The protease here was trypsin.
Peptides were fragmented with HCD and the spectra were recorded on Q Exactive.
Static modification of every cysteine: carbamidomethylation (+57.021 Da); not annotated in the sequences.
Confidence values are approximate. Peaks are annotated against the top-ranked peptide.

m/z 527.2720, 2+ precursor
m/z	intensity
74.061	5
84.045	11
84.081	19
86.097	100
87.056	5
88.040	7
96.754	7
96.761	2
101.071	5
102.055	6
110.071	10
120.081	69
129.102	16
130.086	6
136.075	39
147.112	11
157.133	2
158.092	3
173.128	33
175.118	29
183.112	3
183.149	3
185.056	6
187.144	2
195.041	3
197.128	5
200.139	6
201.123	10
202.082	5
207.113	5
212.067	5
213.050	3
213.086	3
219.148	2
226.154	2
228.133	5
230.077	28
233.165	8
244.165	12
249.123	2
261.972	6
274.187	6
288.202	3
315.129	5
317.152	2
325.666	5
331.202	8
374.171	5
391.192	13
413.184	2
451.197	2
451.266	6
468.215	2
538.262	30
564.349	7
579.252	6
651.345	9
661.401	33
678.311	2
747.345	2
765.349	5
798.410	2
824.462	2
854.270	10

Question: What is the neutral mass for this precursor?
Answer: That works out to 1052.529 Da: (m/z − 1.00728) × 2.

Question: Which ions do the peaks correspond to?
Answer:
m/z 86.10: immonium L/I
m/z 136.08: immonium Y
m/z 661.40: y5+
m/z 175.12: y1+
m/z 230.08: b2+
m/z 331.20: y5++
m/z 88.04: a1+
m/z 564.35: y4+
m/z 451.27: y3+
m/z 87.06: immonium N
m/z 202.08: a2+
m/z 212.07: b2-H2O+
m/z 213.05: b2-NH3+
m/z 288.20: y2+
m/z 158.09: y1-NH3+
m/z 824.46: y6+

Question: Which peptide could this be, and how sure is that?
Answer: {"DNYPLYIR": "99%"}
Likely interfering peptide: ETTHQVSFLFTDR, charge 3, m/z 527.59; its peaks: y3+ 391.19, y4+ 538.26, y5+ 651.35, y6+ 798.41